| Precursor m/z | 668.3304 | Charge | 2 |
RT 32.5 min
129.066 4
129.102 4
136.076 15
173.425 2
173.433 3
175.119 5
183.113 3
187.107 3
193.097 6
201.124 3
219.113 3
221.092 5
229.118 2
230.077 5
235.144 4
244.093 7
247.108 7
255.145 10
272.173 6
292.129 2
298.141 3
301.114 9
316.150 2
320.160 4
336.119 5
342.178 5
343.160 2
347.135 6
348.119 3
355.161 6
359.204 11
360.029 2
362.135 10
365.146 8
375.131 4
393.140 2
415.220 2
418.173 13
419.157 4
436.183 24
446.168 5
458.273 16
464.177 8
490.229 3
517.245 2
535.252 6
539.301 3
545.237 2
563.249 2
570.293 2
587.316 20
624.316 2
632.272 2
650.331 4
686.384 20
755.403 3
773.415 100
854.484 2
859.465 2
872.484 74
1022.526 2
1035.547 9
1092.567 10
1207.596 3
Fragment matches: 175.119 -> y1 +R, 272.173 -> y2 +P, 359.204 -> y3 +S, 458.273 -> y4 +V, 587.316 -> y5 +E, 686.384 -> y6 +V, 773.415 -> y7 +S, 872.484 -> y8 +V, 1035.547 -> y9 +Y, 1092.567 -> y10 +G, 1207.596 -> y11 +D, 129.066 -> b2 +GA, 244.093 -> b3 +D, 301.114 -> b4 +G, 464.177 -> b5 +Y, 563.249 -> b6 +V, 255.145 -> y2-NH3, 342.178 -> y3-NH3, 570.293 -> y5-NH3, 755.403 -> y7-H2O, 446.168 -> b5-H2O, 545.237 -> b6-H2O, 632.272 -> b7-H2O, 436.183 -> a5, 535.252 -> a6, 187.107 -> internal-VS, 193.097 -> internal-GY-CO, 201.124 -> internal-VE-CO, 221.092 -> internal-GY, 229.118 -> internal-VE, 298.141 -> internal-SVE-H2O, 316.150 -> internal-SVE, 320.160 -> internal-GYV, 336.119 -> internal-DGY, 415.220 -> internal-VSVE, 136.076 -> imm Y
Leading candidate: GADGYVSVEVSPR (secure)
Molecular formula: C57H90N16O21
Precursor mass error: -0.3 ppm
Cleavages seen: 11 of 12
Observed mass: 1334.646 Da
Termini: one end was not made by the enzyme
Stretches of unproven order: G1-A2

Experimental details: Protease: trypsin. Precursors were fragmented using HCD; instrument: Orbitrap Fusion.